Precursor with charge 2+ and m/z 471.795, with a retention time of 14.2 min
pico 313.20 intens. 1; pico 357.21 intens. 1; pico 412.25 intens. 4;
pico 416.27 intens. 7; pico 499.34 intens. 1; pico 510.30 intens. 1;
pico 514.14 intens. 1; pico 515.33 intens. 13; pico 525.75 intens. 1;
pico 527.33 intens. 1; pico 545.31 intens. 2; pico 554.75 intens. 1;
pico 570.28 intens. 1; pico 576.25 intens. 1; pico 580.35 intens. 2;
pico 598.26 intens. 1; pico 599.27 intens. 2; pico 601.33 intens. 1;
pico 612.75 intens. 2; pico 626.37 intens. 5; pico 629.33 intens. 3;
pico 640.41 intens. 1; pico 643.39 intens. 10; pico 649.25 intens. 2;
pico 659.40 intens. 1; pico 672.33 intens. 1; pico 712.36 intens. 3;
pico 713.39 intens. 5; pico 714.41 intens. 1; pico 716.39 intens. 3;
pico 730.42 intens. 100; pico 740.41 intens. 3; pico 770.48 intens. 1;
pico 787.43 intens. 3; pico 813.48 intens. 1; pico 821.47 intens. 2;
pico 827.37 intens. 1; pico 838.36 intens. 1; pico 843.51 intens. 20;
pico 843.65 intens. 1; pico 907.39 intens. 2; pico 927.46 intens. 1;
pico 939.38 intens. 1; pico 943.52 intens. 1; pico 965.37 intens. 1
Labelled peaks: 730.42 [y6] | 843.51 [y7] | 515.33 [y4] | 643.39 [y5] | 416.27 [y3] | 626.37 [y5-NH3] | 640.41 [b6] | 510.30 [b5-NH3] | 357.21 [y6-NH3 2+]
Top hit: VLSQVIQR [firm]
Calculated mass: 941.5658 Da
Intensity explained: 71%
Observed mass: 941.575 Da

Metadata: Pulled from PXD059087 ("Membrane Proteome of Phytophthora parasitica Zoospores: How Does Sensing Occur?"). Organism(s): Phytophthora nicotianae. Experimental condition: material: zoospore flagella membrane fraction; time: zoospore stage; medium: V8 liquid medium, then 2% water agar for 7 days, zoospores released in water; extract: membrane-enriched (Mem-PER), SDS-PAGE gel band in-gel tryptic digest. Protease used: trypsin. Run on timsTOF Pro.